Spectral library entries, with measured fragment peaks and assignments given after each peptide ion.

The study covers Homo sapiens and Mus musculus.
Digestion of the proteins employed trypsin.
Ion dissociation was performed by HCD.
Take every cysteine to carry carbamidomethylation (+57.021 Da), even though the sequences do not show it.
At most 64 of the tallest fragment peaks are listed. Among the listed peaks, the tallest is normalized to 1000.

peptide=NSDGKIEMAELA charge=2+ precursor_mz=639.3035
110.071[214]|120.081[170]|
129.066[99]|129.102[343]|
130.086[109]|136.076[261]|
147.112[202]|157.060[78]|
174.087[159] a2+|175.118[151]|
187.108[421]|197.128[98]|
201.087[154]|201.122[83]|
202.082[219] b2+|203.139[561] y2+|
215.102[216]|215.139[128]|
225.123[59]|239.114[73]|
240.097[109]|243.133[88]|
314.171[64] y3-H2O+|332.129[91] int. EMA|
473.718[88] b9++|502.223[79] b5+|
529.233[60] b10-H2O++|559.296[59]|
597.292[70] b6-H2O+|615.312[119] b6+|
620.831[59]|629.345[182]|
630.336[103]|666.382[69]|
705.376[107]|706.372[110]|
709.894[133]|727.334[64]|
744.350[226] b7+|747.426[88]|
756.466[72]|759.364[132]|
783.430[156]|815.382[97]|
818.462[130]|874.395[177]|
875.391[269] b8+|905.493[105]|
906.492[179]|928.416[69] b9-H2O+|
929.396[77] b9-NH3+|933.474[63]|
944.429[84]|946.430[439] b9+|
961.438[104]|962.393[64]|
971.415[60]|990.507[135]|
1019.567[137]|1047.476[69] a10+|
1057.461[163] b10-H2O+|1058.446[130] b10-NH3+|
1061.549[159]|1075.470[1000] b10+
How sure: 99%

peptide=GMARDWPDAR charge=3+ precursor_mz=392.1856
110.072[39]|112.087[32] imm R-NH3|
113.071[787]|114.066[24]|
115.086[24]|118.086[38]|
129.066[103]|129.102[64]|
130.065[144]|130.086[37]|
132.080[26]|136.076[37]|
147.113[53]|157.133[131]|
158.093[44] y1-NH3+|159.091[106] imm W|
161.074[293] a2+|170.092[50]|
171.113[29]|173.092[32]|
175.119[184] y1+|185.128[142]|
186.126[24]|189.069[77] b2+|
198.087[45]|201.087[32]|
211.119[39]|213.087[40] int. PD|
229.130[49] y2-NH3+|229.621[246] y4++|
246.156[1000] y2+|252.108[25]|
258.108[68]|288.202[45]|
301.187[139]|316.652[39]|
321.162[26]|326.146[32]|
343.170[64] y3-H2O+|345.163[320]|
360.199[46]|361.183[250] y3+|
383.220[24]|383.719[25]|
400.265[51]|441.206[34] y4-NH3+|
458.234[333] y4+|481.278[28]|
493.743[402] y8++|499.288[89]|
501.255[80]|511.298[35]|
529.251[168] int. ARDW|531.234[178] b5+|
559.266[27] y9++|586.370[50]|
598.359[40]|644.315[51] y5+|
669.345[37]|670.315[27]|
674.362[30]|689.318[109] a6+|
717.314[104] b6+|741.331[312] y6-H2O+
How sure: 99%